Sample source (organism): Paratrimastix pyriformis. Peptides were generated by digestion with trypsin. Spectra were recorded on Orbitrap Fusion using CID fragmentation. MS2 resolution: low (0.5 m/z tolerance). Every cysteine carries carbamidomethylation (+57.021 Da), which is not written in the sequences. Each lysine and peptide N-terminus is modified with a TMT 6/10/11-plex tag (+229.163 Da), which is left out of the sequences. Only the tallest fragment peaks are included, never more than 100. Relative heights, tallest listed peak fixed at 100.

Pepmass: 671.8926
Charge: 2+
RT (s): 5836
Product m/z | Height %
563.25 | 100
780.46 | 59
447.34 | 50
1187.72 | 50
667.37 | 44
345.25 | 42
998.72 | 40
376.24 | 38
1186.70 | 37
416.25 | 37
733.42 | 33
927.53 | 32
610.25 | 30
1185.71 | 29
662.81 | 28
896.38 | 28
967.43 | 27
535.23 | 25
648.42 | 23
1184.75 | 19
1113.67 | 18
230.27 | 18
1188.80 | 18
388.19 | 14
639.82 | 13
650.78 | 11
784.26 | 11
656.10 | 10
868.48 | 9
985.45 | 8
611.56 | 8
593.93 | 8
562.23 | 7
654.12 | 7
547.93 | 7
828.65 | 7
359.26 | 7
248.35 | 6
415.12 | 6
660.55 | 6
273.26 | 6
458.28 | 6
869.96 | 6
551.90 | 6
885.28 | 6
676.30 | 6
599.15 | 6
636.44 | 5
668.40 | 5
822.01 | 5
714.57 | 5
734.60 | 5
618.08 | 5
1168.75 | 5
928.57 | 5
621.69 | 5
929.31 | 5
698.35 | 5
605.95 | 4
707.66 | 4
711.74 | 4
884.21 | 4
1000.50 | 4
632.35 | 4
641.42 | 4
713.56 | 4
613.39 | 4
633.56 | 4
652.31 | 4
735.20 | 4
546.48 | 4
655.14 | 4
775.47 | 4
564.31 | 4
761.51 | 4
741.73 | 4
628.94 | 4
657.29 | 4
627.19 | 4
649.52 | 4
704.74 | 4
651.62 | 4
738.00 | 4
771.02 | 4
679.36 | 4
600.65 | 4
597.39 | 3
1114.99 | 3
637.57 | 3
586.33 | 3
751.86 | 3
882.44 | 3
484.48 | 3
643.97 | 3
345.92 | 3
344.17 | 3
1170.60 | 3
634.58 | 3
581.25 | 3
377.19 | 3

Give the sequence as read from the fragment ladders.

The 2+ precursor at m/z 671.8926 corresponds to a neutral mass of 1341.771 Da.

From the C-terminus, the y series, with water plus one proton (19.018) as its origin:
y1 376.24: +357.22 = K(+229.16)
y2 447.34: +71.10 = A
y3 610.25: +162.91 = Y
y4 667.37: +57.12 = G
y5 780.46: +113.09 = L/I
y6 927.53: +147.07 = F
y7 998.72: +71.19 = A
Intact peptide (MH+) less the final y ion: 344.06 = D with the terminal +229.16

The b series is read from the N-terminus and starts from a proton (1.007):
b1 345.25: +344.24 = D with the terminal +229.16
b2 416.25: +71.00 = A
b3 563.25: +147.00 = F
b4 676.30: +113.05 = L/I
b5 733.42: +57.12 = G
b6 896.38: +162.96 = Y
b7 967.43: +71.05 = A
Interval from the last b ion to the full peptide (MH+ less H2O): 357.34 = K(+229.16)

Spectrum assigned to DAFLGYAK (calc. 1341.770 Da). The masses do not tell L from I, so that choice is not read from the ladders.

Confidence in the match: almost certain, 99%
Fragment matches:
mz,ion
563.25,b3
780.46,y5
447.34,y2
667.37,y4
345.25,b1
998.72,y7
376.24,y1
416.25,b2
733.42,b5
927.53,y6
610.25,y3
662.81,prec-H2O²⁺
896.38,b6
967.43,b7
535.23,a3
648.42,a4
388.19,a2
868.48,a6
359.26,y1-NH3
676.30,b4
668.40,y4 isotope
734.60,b5 isotope
928.57,y6 isotope
564.31,b3 isotope
377.19,y1 isotope